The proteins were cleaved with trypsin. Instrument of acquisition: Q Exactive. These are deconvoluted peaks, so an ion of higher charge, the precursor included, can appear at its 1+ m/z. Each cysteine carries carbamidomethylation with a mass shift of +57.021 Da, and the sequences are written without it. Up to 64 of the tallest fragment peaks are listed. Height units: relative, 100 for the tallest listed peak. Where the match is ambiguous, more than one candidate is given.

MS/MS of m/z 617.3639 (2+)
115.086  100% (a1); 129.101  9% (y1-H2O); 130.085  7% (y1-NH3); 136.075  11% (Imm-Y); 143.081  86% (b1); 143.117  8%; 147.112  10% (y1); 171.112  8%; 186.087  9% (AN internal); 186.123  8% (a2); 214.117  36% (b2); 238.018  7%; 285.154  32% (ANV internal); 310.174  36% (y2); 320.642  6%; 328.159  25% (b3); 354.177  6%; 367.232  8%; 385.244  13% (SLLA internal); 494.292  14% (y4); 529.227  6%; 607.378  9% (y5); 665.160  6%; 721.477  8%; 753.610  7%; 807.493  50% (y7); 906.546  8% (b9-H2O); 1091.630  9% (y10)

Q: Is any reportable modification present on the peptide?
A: Yes, report carbamylation on the N-terminus.

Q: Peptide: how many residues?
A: The peptide has 11 residues.

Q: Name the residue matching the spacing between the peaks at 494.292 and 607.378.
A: A residue mass of 113.084, that of leucine or isoleucine (L/I), matches the observed gap of 113.086.

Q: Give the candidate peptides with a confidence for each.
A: (carb)-VANVSLLALYK
Estimated probability: 85%
Other candidates: anything else - 15%

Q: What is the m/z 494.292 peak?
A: m/z 494.292 corresponds to y4, i.e. the last 4 residues (ALYK), charge 1+.